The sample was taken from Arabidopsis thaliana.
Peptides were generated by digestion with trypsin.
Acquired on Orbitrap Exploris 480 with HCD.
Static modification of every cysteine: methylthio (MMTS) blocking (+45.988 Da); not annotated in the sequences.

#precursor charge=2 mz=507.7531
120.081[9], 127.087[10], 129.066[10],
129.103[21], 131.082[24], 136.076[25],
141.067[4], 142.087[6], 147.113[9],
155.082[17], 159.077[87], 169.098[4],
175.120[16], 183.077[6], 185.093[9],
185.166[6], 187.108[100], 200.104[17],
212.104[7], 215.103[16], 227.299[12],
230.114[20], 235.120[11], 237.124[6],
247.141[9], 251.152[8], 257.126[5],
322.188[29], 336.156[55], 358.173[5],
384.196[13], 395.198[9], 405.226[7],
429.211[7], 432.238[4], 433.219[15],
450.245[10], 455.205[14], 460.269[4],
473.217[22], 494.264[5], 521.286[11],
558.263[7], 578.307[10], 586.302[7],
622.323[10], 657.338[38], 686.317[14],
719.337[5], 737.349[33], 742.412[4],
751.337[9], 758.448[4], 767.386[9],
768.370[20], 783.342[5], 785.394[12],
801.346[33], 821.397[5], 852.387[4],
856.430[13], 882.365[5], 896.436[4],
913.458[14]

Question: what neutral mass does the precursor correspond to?
That works out to 1013.492 Da: (m/z − 1.00728) × 2.

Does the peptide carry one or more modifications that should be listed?
The answer is no.

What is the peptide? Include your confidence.
TGAQAIHPGY
Confidence: very high, 99%

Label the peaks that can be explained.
[(131.082, "a(2)"), (136.076, "immonium Y"), (141.067, "b(2)-H2O"), (159.077, "b(2)"), (212.104, "b(3)-H2O"), (230.114, "b(3)"), (257.126, "int(GAQ)"), (322.188, "int(AIH)"), (336.156, "y(3)"), (358.173, "b(4)"), (405.226, "int(IHPG)"), (429.211, "b(5)"), (450.245, "int(QAIH)"), (455.205, "y(4)-H2O"), (473.217, "y(4)"), (586.302, "y(5)"), (657.338, "y(6)"), (768.370, "y(7)-NH3"), (785.394, "y(7)"), (856.430, "y(8)"), (896.436, "y(9)-NH3"), (913.458, "y(9)")]

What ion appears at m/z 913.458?
m/z 913.458 is y(9): the last 9 residues (GAQAIHPGY), charge 1+.

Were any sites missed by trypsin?
No missed sites.

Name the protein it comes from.
Methylcrotonoyl-CoA carboxylase subunit alpha, mitochondrial (MCCA, Q42523), residues 109 to 118 (other genes whose proteins hold it: 2).